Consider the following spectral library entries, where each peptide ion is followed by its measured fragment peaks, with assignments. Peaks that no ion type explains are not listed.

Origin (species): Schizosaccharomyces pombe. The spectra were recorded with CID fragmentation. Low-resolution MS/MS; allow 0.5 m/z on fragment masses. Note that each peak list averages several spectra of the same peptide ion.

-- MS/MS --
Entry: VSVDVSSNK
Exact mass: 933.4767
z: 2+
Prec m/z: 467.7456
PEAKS
159.1; 90 = a2
187.0; 220 = b2
268.2; 94 = b3-H2O
348.1; 114 = y3
374.7; 130 = y7²⁺
383.2; 70 = b4-H2O
401.2; 110 = b4
435.2; 505 = y4
436.3; 81 = y4 isotope
482.3; 74 = b5-H2O
500.2; 68 = b5
534.4; 286 = y5
569.4; 73 = b6-H2O
587.4; 46 = b6
649.2; 720 = y6
748.4; 999 = y7
749.3; 292 = y7 isotope
817.5; 33 = y8-H2O
835.5; 303 = y8
836.5; 66 = y8 isotope
P(correct): 99%

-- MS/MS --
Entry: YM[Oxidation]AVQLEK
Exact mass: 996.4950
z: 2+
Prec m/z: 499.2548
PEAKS
311.0; 177 = b2
382.2; 77 = b3
389.2; 49 = y3
453.2; 37 = a4
481.1; 198 = b4
490.0; 193 = parent-H2O²⁺
517.3; 82 = y4
616.4; 131 = y5
617.6; 54 = y5 isotope
687.4; 999 = y6
688.4; 296 = y6 isotope
851.4; 30 = b7
P(correct): 99%